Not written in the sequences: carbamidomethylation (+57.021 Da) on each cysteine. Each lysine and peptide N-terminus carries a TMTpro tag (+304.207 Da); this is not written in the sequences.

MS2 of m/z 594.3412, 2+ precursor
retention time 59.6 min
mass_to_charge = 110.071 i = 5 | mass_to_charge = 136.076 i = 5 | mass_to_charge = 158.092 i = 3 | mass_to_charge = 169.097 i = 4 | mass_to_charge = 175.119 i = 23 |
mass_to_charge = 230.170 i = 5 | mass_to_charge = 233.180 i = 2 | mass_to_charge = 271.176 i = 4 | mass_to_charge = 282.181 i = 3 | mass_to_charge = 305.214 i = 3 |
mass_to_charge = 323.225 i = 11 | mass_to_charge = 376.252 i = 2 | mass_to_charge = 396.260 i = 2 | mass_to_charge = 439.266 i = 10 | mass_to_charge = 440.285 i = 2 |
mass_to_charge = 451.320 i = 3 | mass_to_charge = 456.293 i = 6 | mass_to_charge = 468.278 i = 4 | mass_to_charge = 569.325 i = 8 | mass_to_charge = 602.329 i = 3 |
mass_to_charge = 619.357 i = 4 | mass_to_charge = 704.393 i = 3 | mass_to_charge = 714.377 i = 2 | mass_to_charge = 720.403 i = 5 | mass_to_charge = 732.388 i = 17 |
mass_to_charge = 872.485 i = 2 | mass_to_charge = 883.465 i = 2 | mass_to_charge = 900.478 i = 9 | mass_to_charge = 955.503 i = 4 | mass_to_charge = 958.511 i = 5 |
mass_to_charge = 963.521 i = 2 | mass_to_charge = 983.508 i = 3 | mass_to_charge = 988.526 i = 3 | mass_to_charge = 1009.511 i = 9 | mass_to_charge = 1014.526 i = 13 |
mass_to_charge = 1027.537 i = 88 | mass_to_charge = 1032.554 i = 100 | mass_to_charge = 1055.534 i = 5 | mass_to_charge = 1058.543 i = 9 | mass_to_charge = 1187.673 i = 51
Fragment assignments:
- y1, 175.119
- y4, 456.293
- y5, 619.357
- y6, 720.403
- b1, 468.278
- b2, 569.325
- b3, 732.388
- b5, 900.478
- y1-NH3, 158.092
- y2-NH3, 271.176
- y4-NH3, 439.266
- y5-NH3, 602.329
- b3-H2O, 714.377
- a1, 440.285
- a3, 704.393
- a5, 872.485
- prec, 1187.673
- int PAL, 282.181
- imm(Y), 136.076
- tag ion, 305.214
Putative IDs: {"YTYPALR": 0.99}
Formula: C50[13C]7H87N11[15N]2O14
Calculated monoisotopic mass: 1186.6671 Da
Precursor mass error: +0.6 ppm
Share of listed intensity explained: 38%
Cleavages seen: 5 of 6
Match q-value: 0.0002
Measured neutral mass: 1186.668 Da
Order taken from the database: P4-A5

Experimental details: Sample: Rattus norvegicus. Conditions of this sample: material: hippocampus; time: young adult (8 weeks old at start); tmt mix: ethanol gavage and water gavage rats; fraction: 8. The digest was prepared with trypsin. The instrument used was Q Exactive HF.